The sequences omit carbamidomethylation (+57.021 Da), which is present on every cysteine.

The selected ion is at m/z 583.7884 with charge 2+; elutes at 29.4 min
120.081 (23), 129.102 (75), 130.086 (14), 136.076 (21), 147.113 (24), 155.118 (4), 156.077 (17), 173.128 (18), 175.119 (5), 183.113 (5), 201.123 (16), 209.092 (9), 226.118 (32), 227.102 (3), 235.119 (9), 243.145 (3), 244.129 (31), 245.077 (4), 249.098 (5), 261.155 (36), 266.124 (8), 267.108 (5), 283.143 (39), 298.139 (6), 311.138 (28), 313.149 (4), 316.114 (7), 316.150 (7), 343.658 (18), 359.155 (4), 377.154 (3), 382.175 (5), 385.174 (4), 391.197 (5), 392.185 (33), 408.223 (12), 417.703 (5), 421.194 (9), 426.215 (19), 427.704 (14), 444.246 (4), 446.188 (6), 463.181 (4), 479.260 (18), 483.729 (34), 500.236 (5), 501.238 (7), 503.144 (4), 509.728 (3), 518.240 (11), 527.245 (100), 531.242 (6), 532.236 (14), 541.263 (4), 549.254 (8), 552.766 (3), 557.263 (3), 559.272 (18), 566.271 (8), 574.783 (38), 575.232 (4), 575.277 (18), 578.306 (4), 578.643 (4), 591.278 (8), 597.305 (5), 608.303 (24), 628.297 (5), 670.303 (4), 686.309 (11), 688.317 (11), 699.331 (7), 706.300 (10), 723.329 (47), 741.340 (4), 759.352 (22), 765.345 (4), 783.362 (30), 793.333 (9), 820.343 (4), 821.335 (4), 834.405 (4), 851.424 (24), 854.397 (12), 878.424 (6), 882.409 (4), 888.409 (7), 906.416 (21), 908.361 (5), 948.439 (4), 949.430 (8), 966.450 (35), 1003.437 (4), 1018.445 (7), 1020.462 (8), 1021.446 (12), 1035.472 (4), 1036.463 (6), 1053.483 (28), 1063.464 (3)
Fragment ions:
y1 +K: 147.113
y2 +N: 261.155
y3 +F: 408.223
y4 +A: 479.260
y5 +E: 608.303
y6 +D: 723.329
y7 +K: 851.424
y7(2+): 426.215
y8 +D: 966.450
y8(2+): 483.729
y9 +S: 1053.483
y9(2+): 527.245
b2 +LS: 201.123
b3 +D: 316.150
b4 +K: 444.246
b5 +D: 559.272
b6 +E: 688.317
b7 +A: 759.352
b8 +F: 906.416
b9 +N: 1020.462
y1-H2O: 129.102
y1-NH3: 130.086
y2-H2O: 243.145
y2-NH3: 244.129
y3-NH3: 391.197
y5-NH3: 591.278
y6-NH3: 706.300
y7-NH3: 834.405
y7-NH3(2+): 417.703
y8-H2O: 948.439
y8-NH3: 949.430
y9-H2O: 1035.472
y9-NH3: 1036.463
y9-H2O(2+): 518.240
b2-H2O: 183.113
b3-H2O: 298.139
b5-H2O: 541.263
b6-H2O: 670.303
b7-H2O: 741.340
b8-H2O: 888.409
b9-NH3: 1003.437
a2: 173.128
a8: 878.424
precursor-H2O(2+): 574.783
precursor-NH3(2+): 575.277
internal DE: 245.077
internal DEA: 316.114
internal DKD: 359.155
internal SDKD: 446.188
internal DEAF: 463.181
F immonium: 120.081
Interpretation: LSDKDEAFNK - 99%
Chemical formula: C50H79N13O19
Precursor error: +0.6 ppm
Explained intensity: 65%
Backbone bonds with an ion: 9 of 9
Protein match: Translation elongation factor EF1B gamma (CAM1, A0A1D8PKC3)
Observed mass: 1165.562 Da
Stretches of unproven order: none

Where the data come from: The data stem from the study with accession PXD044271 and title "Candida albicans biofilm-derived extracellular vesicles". The sample material stems from Candida albicans. Experimental condition: strain: SC5314; material: biofilm-derived extracellular vesicles; medium: RPMI 1640 with HEPES; time: 48 h biofilm growth. For digestion, trypsin was used. Instrument for these spectra: Q Exactive HF.